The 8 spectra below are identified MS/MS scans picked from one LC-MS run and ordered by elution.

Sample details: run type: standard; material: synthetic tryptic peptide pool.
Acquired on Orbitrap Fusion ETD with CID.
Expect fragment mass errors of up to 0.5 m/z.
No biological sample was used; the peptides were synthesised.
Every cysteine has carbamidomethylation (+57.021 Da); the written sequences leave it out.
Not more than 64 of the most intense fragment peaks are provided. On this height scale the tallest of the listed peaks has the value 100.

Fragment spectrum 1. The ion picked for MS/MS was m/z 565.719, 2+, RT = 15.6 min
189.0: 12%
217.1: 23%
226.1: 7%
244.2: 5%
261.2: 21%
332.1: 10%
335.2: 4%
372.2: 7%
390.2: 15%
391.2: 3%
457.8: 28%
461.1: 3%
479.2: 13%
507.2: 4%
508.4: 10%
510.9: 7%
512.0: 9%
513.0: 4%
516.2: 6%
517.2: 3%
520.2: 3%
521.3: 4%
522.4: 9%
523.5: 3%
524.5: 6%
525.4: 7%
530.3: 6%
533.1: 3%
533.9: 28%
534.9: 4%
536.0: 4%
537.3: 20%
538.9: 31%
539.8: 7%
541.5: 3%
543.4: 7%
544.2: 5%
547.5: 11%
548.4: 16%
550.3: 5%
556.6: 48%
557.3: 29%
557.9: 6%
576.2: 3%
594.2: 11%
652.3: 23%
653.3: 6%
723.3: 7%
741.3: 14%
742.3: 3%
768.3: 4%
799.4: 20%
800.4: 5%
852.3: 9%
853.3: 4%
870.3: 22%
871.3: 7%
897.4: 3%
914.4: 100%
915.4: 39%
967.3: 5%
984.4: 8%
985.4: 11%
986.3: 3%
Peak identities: [(261.2, "y2 +NK"), (390.2, "y3 +E"), (537.3, "y4 +F"), (652.3, "y5 +D"), (799.4, "y6 +M[Oxidation]"), (914.4, "y7 +D"), (457.8, "y7++"), (522.4, "y8++ +E"), (217.1, "b2 +SE"), (332.1, "b3 +D"), (479.2, "b4 +M[Oxidation]"), (594.2, "b5 +D"), (741.3, "b6 +F"), (870.3, "b7 +E"), (984.4, "b8 +N"), (244.2, "y2-NH3"), (372.2, "y3-H2O"), (520.2, "y4-NH3"), (897.4, "y7-NH3"), (461.1, "b4-H2O"), (576.2, "b5-H2O"), (723.3, "b6-H2O"), (852.3, "b7-H2O"), (967.3, "b8-NH3"), (189.0, "a2"), (556.6, "precursor-H2O++"), (391.2, "y3 isotope"), (653.3, "y5 isotope"), (742.3, "b6 isotope"), (800.4, "y6 isotope"), (853.3, "b7-H2O isotope"), (871.3, "b7 isotope"), (915.4, "y7 isotope")]
Peptide call: SEDM[Oxidation]DFENK
ID confidence: 99%
Not ruled out: n/a
Backbone bonds with an ion: 8 of 8
Neutral mass: 1129.423 Da

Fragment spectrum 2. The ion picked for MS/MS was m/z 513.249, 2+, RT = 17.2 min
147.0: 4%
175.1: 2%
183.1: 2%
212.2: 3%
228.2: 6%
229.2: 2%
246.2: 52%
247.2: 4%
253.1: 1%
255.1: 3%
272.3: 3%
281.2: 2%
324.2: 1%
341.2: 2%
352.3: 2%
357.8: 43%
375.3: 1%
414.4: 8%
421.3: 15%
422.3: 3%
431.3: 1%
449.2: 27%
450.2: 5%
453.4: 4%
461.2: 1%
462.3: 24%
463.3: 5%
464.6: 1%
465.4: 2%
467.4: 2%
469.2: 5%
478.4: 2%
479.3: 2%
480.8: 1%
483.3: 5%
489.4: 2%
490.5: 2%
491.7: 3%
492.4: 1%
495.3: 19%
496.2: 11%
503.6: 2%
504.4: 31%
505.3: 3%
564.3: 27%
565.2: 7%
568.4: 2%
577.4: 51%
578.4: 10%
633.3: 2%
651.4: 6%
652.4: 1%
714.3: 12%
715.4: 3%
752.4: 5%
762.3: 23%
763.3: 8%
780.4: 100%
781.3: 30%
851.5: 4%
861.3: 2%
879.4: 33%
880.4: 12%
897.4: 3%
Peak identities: [(147.0, "y1 +K"), (246.2, "y2 +V"), (375.3, "y3 +E"), (462.3, "y4 +S"), (577.4, "y5 +D"), (714.3, "y6 +H"), (357.8, "y6++"), (414.4, "y7++ +I"), (449.2, "b4"), (564.3, "b5 +D"), (651.4, "b6 +S"), (780.4, "b7 +E"), (879.4, "b8 +V"), (228.2, "y2-H2O"), (897.4, "y8-NH3"), (762.3, "b7-H2O"), (861.3, "b8-H2O"), (421.3, "a4"), (752.4, "a7"), (851.5, "a8"), (504.4, "precursor-H2O++"), (450.2, "b4 isotope"), (463.3, "y4 isotope"), (565.2, "b5 isotope"), (578.4, "y5 isotope"), (652.4, "b6 isotope"), (715.4, "y6 isotope"), (781.3, "b7 isotope"), (880.4, "b8 isotope")]
Peptide call: [Gln->pyro-Glu]-QSIHDSEVK
ID confidence: 99%
Not ruled out: n/a
Backbone bonds with an ion: 7 of 8
Neutral mass: 1024.483 Da

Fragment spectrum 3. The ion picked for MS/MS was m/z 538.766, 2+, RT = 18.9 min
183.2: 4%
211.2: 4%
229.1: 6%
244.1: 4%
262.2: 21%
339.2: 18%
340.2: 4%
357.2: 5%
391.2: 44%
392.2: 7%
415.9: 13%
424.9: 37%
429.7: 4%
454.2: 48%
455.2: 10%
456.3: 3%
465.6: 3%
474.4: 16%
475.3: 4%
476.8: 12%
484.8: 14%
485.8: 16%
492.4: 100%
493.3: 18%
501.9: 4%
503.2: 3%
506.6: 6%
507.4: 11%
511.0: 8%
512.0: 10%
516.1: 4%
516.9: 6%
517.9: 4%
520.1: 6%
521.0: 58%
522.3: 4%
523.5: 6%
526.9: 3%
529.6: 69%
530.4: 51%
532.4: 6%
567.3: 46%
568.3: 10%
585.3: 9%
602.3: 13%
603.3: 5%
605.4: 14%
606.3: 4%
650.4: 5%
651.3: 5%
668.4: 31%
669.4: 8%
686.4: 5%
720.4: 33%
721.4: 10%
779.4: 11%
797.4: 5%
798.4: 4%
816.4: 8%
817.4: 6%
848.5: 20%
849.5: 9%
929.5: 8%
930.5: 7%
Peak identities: [(262.2, "y2 +SR"), (391.2, "y3 +E"), (492.4, "y4 +T"), (605.4, "y5 +L"), (720.4, "y6 +D"), (848.5, "y7 +Q"), (424.9, "y7++"), (229.1, "b2 +EV"), (357.2, "b3 +Q"), (585.3, "b5 +DL"), (686.4, "b6 +T"), (244.1, "y2-H2O"), (415.9, "y7-H2O++"), (929.5, "y8-H2O"), (211.2, "b2-H2O"), (339.2, "b3-H2O"), (454.2, "b4-H2O"), (567.3, "b5-H2O"), (668.4, "b6-H2O"), (797.4, "b7-H2O"), (474.4, "y8++ or y4-H2O"), (529.6, "precursor-H2O++"), (392.2, "y3 isotope"), (455.2, "b4-H2O isotope"), (493.3, "y4 isotope"), (606.3, "y5 isotope"), (721.4, "y6 isotope"), (849.5, "y7 isotope")]
Peptide call: EVQDLTESR
ID confidence: 99%
Not ruled out: n/a
Backbone bonds with an ion: 6 of 8
Neutral mass: 1075.517 Da

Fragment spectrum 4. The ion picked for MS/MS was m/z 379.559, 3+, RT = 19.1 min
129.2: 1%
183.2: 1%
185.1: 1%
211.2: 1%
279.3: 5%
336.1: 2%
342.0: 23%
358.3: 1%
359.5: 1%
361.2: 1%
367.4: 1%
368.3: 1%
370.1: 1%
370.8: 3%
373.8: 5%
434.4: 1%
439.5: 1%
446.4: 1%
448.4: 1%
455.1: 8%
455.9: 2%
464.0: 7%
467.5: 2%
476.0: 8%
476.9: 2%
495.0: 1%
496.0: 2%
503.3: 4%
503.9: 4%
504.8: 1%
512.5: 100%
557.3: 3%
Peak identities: [(557.3, "y4"), (279.3, "y4++"), (464.0, "y7++ +QLK"), (512.5, "y8++ +P"), (342.0, "y8+++"), (373.8, "precursor-H2O+++")]
Peptide call: LPQLKHCIK
ID confidence: 99%
Not ruled out: n/a
Backbone bonds with an ion: 3 of 8
Neutral mass: 1135.655 Da

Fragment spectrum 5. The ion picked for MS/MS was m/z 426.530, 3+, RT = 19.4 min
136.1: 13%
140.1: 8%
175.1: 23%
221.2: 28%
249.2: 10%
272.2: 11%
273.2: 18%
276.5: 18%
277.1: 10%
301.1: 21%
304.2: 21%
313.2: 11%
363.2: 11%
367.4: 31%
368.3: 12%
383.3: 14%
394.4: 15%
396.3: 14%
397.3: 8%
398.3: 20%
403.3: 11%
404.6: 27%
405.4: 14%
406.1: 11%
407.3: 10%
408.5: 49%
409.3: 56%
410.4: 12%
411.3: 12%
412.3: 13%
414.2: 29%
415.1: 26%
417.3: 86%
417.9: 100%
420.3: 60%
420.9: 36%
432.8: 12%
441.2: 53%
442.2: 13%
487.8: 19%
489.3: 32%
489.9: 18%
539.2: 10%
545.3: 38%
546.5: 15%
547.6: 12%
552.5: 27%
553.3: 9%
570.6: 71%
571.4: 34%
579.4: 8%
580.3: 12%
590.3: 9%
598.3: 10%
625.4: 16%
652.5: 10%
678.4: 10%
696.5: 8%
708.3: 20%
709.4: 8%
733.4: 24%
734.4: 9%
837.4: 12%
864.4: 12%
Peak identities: [(175.1, "y1 +R"), (304.2, "y2 +E"), (441.2, "y3 +H"), (733.4, "y5 +YE"), (367.4, "y5++"), (864.4, "y6 +M"), (432.8, "y6++"), (489.3, "y7++ +L"), (570.6, "y8++ +Y"), (301.1, "b2 +HY"), (414.2, "b3 +L"), (545.3, "b4 +M"), (708.3, "b5 +Y"), (837.4, "b6 +E"), (487.8, "b7++ +H"), (552.5, "b8++ +E"), (396.3, "b3-H2O"), (273.2, "a2 or b4++"), (420.9, "precursor-H2O+++"), (136.1, "immonium Y"), (442.2, "y3 isotope"), (546.5, "b4 isotope"), (709.4, "b5 isotope"), (734.4, "y5 isotope")]
Peptide call: HYLMYEHER
ID confidence: 99%
Not ruled out: n/a
Backbone bonds with an ion: 8 of 8
Neutral mass: 1276.568 Da

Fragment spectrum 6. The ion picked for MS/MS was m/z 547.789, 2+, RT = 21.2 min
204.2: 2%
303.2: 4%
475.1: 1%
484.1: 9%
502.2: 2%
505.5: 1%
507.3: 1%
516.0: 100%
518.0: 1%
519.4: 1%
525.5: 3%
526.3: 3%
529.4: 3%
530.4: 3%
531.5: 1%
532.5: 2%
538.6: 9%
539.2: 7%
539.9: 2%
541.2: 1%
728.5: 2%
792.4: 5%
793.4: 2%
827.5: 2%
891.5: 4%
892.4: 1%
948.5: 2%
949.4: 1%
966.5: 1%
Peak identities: [(204.2, "y2 +GK"), (303.2, "y3 +V"), (792.4, "b6"), (891.5, "b7 +V"), (948.5, "b8 +G"), (538.6, "precursor-H2O++"), (793.4, "b6 isotope"), (892.4, "b7 isotope"), (949.4, "b8 isotope")]
Peptide call: M[Oxidation]M[Oxidation]VRLEVGK
ID confidence: 90%
Not ruled out: n/a
Backbone bonds with an ion: 3 of 8
Neutral mass: 1093.563 Da

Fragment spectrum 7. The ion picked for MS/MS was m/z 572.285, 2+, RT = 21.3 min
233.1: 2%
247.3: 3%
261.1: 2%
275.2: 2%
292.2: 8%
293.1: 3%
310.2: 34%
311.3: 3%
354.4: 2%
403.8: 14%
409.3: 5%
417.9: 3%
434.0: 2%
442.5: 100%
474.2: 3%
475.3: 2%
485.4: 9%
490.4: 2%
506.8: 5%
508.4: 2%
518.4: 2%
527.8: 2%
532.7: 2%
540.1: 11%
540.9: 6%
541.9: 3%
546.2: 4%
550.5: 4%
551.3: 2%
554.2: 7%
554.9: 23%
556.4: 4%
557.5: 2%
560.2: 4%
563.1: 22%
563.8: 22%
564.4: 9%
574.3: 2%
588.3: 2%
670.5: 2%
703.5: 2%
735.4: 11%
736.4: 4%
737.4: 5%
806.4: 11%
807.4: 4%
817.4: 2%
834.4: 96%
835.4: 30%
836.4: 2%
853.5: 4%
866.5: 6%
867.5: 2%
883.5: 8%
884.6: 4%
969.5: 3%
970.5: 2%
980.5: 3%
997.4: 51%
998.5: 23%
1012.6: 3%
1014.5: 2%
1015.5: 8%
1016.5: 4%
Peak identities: [(310.2, "y2 +YK"), (409.3, "y3 +V"), (556.4, "y4 +F"), (670.5, "y5 +N"), (883.5, "y7 +GR"), (442.5, "y7++"), (1012.6, "y8 +E"), (506.8, "y8++"), (261.1, "b2 +ME"), (474.2, "b4 +GR"), (588.3, "b5 +N"), (735.4, "b6 +F"), (834.4, "b7 +V"), (997.4, "b8 +Y"), (292.2, "y2-H2O"), (866.5, "y7-NH3"), (817.4, "b7-NH3"), (980.5, "b8-NH3"), (233.1, "a2"), (806.4, "a7"), (969.5, "a8"), (563.1, "precursor-H2O++"), (557.5, "y4 isotope"), (736.4, "b6 isotope"), (835.4, "b7 isotope"), (867.5, "y7-NH3 isotope"), (884.6, "y7 isotope"), (998.5, "b8 isotope")]
Peptide call: MEGRNFVYK
ID confidence: 99%
Not ruled out: n/a
Backbone bonds with an ion: 7 of 8
Neutral mass: 1142.555 Da

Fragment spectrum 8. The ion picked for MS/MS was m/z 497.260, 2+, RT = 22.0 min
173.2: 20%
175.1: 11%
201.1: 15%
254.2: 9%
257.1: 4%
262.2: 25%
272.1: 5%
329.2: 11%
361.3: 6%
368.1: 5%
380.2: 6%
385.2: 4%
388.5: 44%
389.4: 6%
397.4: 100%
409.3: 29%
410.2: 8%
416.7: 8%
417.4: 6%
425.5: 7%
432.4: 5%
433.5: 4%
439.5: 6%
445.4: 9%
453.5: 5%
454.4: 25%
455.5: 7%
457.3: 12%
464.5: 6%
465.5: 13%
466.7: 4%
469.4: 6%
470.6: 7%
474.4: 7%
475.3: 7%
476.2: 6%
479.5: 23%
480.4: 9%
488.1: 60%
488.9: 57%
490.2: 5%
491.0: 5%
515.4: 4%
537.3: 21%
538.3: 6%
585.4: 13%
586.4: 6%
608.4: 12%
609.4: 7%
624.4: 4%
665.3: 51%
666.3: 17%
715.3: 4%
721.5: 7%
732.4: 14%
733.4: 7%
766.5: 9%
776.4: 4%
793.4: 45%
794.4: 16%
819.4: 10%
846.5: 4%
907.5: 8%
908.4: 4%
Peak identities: [(175.1, "y1 +R"), (262.2, "y2 +S"), (409.3, "y3 +F"), (537.3, "y4 +Q"), (665.3, "y5 +Q"), (793.4, "y6 +Q"), (397.4, "y6++"), (201.1, "b2 +SL"), (329.2, "b3 +Q"), (457.3, "b4 +Q"), (585.4, "b5 +Q"), (732.4, "b6 +F"), (819.4, "b7 +S"), (776.4, "y6-NH3"), (388.5, "y6-H2O++"), (715.3, "b6-NH3"), (173.2, "a2"), (488.1, "precursor-H2O++"), (410.2, "y3 isotope"), (538.3, "y4 isotope"), (586.4, "b5 isotope"), (666.3, "y5 isotope"), (733.4, "b6 isotope"), (794.4, "y6 isotope")]
Peptide call: SLQQQFSR
ID confidence: 99%
Not ruled out: n/a
Backbone bonds with an ion: 6 of 7
Neutral mass: 992.505 Da